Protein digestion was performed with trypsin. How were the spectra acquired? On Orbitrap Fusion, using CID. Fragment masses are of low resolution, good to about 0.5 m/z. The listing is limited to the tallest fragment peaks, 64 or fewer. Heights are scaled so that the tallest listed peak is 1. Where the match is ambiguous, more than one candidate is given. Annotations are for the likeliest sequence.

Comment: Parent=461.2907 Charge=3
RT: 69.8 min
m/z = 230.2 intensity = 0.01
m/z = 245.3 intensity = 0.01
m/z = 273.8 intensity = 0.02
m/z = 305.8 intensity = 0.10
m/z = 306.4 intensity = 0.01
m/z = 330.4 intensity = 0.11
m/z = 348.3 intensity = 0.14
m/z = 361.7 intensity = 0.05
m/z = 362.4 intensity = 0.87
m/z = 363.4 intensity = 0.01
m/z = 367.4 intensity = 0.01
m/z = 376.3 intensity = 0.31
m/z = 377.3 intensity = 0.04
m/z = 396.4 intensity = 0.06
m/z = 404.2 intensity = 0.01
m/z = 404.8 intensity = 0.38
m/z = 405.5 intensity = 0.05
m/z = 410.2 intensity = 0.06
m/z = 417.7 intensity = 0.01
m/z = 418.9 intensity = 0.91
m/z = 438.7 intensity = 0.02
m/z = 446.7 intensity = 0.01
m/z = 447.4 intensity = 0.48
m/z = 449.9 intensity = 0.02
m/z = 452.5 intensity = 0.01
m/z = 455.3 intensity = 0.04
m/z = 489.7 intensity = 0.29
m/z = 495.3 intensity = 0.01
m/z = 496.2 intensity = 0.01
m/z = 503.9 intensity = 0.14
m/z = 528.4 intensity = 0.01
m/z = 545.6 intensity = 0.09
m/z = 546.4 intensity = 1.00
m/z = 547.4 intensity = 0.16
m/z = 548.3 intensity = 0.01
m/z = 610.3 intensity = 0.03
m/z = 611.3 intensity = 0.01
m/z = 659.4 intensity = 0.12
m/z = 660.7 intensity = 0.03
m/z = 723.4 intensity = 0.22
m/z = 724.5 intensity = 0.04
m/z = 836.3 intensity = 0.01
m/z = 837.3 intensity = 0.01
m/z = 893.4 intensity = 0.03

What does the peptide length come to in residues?
8 residues long.

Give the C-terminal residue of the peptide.
K, that is, lysine.

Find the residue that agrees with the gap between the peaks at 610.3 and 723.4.
The observed gap, 113.1, agrees with the residue mass of leucine or isoleucine (L/I), 113.1.

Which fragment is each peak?
305.8 = b3^2+ | 330.4 = y4^2+ | 362.4 = b4^2+ | 376.3 = y1 | 377.3 = y1 13C | 418.9 = b5^2+ | 447.4 = b6^2+ | 455.3 = p-H2O^3+ | 503.9 = b7^2+ | 546.4 = y3 | 547.4 = y3 13C | 610.3 = b3 | 611.3 = b3 13C | 659.4 = y4 | 723.4 = b4 | 724.5 = b4 13C | 893.4 = b6

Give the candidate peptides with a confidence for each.
[TMT6plex]-HENLIGIK[TMT6plex] (confident)